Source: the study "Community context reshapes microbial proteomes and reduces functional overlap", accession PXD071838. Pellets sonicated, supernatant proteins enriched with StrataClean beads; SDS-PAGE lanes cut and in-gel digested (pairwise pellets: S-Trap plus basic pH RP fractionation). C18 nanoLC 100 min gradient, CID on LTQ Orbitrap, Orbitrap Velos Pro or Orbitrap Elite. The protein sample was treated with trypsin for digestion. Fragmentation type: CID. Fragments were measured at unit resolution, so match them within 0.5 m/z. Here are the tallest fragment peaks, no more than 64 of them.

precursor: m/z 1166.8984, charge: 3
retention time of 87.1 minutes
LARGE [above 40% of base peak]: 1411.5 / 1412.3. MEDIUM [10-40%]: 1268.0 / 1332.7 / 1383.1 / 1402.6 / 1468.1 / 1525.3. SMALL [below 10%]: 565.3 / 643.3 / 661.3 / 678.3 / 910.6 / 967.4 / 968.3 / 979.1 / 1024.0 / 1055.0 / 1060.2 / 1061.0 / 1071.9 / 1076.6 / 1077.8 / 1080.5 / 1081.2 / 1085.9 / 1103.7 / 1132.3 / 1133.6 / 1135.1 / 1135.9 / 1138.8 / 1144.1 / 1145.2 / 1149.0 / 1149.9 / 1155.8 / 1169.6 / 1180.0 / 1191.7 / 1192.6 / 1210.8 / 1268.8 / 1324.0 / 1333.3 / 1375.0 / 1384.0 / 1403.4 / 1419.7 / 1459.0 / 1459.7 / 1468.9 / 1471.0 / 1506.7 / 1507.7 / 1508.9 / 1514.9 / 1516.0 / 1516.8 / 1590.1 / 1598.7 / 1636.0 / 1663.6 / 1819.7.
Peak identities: y12 1419.7 | y13 +S 1506.7 | y16 +ALE 1819.7 | y16++ 910.6 | y24++ 1383.1 | y25++ +G 1411.5 | y26++ +L 1468.1 | b6 678.3 | b10 1080.5 | b6-NH3 661.3 | y22++ or b23-H2O++ 1268.0 | y12-NH3 or y25-NH3++ 1402.6 | y13 M+1 1507.7
Peptide call: SSEFNLGTEDFILLLALESDIDENFHIDSSK (high, 99%)
Modified residues: none
Elemental formula: C155H236N36O56
Theoretical neutral mass: 3497.6726 Da
Bonds covered: 7 of 30
From protein: DUF4867 domain-containing protein (SAMN02745229_02788, A0A1M5ZX52)
Measured neutral mass: 3497.673 Da
Order not shown by the fragments: S1-N5, T8-D10, F11-L15, A16-E18, D20-K31